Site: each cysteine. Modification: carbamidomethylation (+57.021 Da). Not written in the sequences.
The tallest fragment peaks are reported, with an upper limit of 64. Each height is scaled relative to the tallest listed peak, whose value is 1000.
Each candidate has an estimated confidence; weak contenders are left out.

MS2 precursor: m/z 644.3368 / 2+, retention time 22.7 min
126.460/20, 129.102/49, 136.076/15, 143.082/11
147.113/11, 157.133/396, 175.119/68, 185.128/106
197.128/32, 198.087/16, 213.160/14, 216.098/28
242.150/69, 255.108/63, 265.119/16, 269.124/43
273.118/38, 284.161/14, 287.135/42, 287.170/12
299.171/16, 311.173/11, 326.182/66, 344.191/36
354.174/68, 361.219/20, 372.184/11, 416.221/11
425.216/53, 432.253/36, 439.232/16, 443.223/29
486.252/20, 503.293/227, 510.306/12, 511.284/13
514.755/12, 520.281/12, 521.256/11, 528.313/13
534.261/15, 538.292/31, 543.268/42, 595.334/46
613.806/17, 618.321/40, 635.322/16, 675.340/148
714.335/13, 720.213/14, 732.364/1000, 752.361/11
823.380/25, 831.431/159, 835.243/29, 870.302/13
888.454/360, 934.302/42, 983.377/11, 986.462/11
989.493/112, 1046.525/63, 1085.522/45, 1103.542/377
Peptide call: AIGGTGVGGDAASVR
P(correct): 99%
Alternative assignments: none
Elemental formula: C52H90N18O20
Theoretical neutral mass: 1286.6579 Da
Error: +0.9 ppm
Matched intensity: 79%
Bonds covered: 12 of 14
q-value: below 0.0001
Source protein: Ca2+-modulated nonselective cation channel polycystin (SMACR_04138, A0A8S8ZQ77)
Location: 375-389
Observed mass: 1286.659 Da
Cleavage: one end was not made by the enzyme
Residues the ladder does not order: A1-I2, S13-V14
Assigned peaks: {"y(8)": 732.364, "a(2)": 157.133, "y(13)": 1103.542, "y(10)": 888.454, "y(5)": 503.293, "y(9)": 831.431, "y(7)": 675.340, "y(11)": 989.493, "b(2)": 185.128, "b(3)": 242.150, "y(1)": 175.119, "y(12)": 1046.525, "y(13)-H2O": 1085.522, "y(13)-H2O(2+)": 543.268, "y(6)": 618.321, "int. GGTG": 273.118, "y(4)": 432.253, "y(3)-NH3": 344.191, "int. GGT": 216.098, "y(3)": 361.219, "y(11)-H2O(2+)": 486.252, "b(6)-H2O": 439.232, "int. GGT-H2O": 198.087, "b(4)": 299.171, "y(12)-H2O(2+)": 514.755, "int. AA": 143.082, "y(9)(2+)": 416.221}

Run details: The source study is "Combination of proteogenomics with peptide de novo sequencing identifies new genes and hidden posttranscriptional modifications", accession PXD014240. Sampled organism(s): Sordaria macrospora. Recorded for this sample: strain: R19027 (wild type); genotype: wild type; genome: PRJNA391581; material: mycelium; time: 7 days; medium: BMM liquid medium; method: trypsin digestion, pH 8. The proteins were cleaved with trypsin.